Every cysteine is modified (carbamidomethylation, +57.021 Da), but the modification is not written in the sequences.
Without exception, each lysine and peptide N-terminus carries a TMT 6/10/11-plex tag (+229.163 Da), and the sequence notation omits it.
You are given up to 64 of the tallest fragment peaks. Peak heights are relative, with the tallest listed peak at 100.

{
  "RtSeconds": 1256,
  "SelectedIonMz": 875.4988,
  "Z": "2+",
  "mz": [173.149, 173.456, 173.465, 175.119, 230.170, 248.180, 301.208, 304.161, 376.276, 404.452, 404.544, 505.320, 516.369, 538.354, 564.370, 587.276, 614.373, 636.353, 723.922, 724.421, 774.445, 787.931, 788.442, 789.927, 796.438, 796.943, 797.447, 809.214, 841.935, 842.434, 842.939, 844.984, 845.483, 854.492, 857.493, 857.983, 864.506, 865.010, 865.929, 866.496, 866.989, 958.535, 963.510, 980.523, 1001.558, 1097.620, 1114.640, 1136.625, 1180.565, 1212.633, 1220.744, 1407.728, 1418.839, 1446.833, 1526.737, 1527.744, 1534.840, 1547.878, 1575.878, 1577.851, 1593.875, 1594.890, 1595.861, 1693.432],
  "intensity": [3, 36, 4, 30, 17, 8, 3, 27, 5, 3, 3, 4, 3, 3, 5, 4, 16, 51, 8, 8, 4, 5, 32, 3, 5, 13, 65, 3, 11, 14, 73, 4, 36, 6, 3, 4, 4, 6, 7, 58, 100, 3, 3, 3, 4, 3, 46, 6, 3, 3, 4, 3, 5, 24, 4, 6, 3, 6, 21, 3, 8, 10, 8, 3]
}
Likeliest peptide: LGVDIGKGPEER plus a sodium ion in place of a proton (+21.982 Da), site not determined [probable]
Species: Homo sapiens
Peaks accounted for:
175.12: y1
304.16: y2
587.28: y5
1001.56: y7
1114.64: y8
636.35: b4
1220.74: b8
1446.83: b10
723.92: b10++
1575.88: b11
788.44: b11++
1097.62: y8-NH3
1418.84: a10
1547.88: a11
866.50: precursor-H2O++
866.99: precursor-NH3++
230.17: cleaved tag
724.42: b10++ iso1

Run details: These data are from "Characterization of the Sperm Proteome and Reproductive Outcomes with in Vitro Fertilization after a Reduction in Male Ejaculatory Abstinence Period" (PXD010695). The sample comes from Homo sapiens. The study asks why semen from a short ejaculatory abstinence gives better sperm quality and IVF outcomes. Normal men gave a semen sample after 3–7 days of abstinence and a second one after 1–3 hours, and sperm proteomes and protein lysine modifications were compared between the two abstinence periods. Sample conditions: material: sperm from semen; clinical group: normal. Protease: trypsin. Acquisition: HCD on Orbitrap Fusion.